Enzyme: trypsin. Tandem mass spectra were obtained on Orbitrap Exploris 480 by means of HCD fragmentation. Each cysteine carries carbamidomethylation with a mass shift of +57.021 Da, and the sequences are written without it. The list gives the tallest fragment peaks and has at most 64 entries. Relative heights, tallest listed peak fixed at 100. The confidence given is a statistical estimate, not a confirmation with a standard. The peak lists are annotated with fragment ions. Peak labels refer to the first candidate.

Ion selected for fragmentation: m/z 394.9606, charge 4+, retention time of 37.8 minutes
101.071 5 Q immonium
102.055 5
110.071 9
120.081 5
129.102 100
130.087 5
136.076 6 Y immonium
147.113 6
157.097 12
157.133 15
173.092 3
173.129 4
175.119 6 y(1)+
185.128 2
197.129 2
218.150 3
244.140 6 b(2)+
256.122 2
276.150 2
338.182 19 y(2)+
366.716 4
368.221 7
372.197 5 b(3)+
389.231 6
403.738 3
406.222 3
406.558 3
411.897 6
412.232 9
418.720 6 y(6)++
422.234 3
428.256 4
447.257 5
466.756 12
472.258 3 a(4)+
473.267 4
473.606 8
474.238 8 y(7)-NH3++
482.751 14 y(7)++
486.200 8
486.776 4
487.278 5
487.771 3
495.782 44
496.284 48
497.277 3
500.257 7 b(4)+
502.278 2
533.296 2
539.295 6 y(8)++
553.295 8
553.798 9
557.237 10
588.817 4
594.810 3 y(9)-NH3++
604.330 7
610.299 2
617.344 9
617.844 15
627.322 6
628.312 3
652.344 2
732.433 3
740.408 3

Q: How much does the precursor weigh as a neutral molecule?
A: 1575.813 Da, where the mass equals 4 times (m/z − 1.00728).

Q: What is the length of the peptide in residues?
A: Its length is 12 residues.

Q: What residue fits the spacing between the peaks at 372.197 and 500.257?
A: The difference is 128.060, which corresponds to glutamine (Q), residue mass 128.059.

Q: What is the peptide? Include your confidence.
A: RSQQLQNLRDYR (high)

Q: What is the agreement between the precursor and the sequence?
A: Expected m/z 394.9630; deviation -6.1 ppm.